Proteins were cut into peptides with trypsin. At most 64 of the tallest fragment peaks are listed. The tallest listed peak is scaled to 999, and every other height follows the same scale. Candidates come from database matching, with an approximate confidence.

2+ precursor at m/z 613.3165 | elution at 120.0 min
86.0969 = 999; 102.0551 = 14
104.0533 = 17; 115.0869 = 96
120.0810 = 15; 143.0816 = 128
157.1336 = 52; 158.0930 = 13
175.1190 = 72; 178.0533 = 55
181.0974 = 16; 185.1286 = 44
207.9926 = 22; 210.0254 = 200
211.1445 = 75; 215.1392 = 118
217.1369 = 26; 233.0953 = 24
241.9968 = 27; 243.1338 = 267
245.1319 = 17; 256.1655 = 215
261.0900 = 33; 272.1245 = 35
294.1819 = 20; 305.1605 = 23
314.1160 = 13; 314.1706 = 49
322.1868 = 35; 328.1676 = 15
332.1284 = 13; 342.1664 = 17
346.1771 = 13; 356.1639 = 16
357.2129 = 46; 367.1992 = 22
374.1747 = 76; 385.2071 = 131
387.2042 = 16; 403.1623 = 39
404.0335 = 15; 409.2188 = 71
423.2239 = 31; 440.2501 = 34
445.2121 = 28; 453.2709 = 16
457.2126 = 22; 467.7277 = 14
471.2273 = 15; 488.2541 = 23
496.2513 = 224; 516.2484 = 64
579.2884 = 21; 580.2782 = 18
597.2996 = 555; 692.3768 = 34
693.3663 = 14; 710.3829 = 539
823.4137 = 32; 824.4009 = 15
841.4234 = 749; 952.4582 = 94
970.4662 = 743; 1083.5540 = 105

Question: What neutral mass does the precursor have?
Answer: 1224.618 Da, obtained as 2 × (m/z − 1.00728).

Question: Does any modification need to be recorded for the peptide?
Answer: No.

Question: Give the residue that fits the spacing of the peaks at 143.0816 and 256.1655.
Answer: Here the gap is 113.0839, a match for leucine or isoleucine (L/I) with its residue mass of 113.0841.

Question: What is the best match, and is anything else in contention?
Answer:
1) AAIEMLTSSFR, near certain

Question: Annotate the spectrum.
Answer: 175.1190 y(1), 322.1868 y(2), 409.2188 y(3), 496.2513 y(4), 597.2996 y(5), 710.3829 y(6), 841.4234 y(7), 970.4662 y(8), 1083.5540 y(9), 143.0816 b(2), 256.1655 b(3), 385.2071 b(4), 516.2484 b(5), 158.0930 y(1)-NH3, 305.1605 y(2)-NH3, 579.2884 y(5)-H2O, 580.2782 y(5)-NH3, 692.3768 y(6)-H2O, 823.4137 y(7)-H2O, 824.4009 y(7)-NH3, 952.4582 y(8)-H2O, 367.1992 b(4)-H2O, 115.0869 a(2), 357.2129 a(4), 488.2541 a(5), 157.1336 internal AI-CO, 185.1286 internal AI, 215.1392 internal LT, 217.1369 internal ML-CO, 233.0953 internal EM-CO, 243.1338 internal IE, 245.1319 internal ML, 261.0900 internal EM, 314.1706 internal AIE, 328.1676 internal MLT-H2O, 346.1771 internal MLT, 356.1639 internal IEM-H2O, 374.1747 internal IEM, 445.2121 internal AIEM, 86.0969 imm(L/I), 102.0551 imm(E), 104.0533 imm(M), 120.0810 imm(F)

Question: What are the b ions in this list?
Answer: b2, b3, b4 and b5.

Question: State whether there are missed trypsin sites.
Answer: Missed cleavages: none.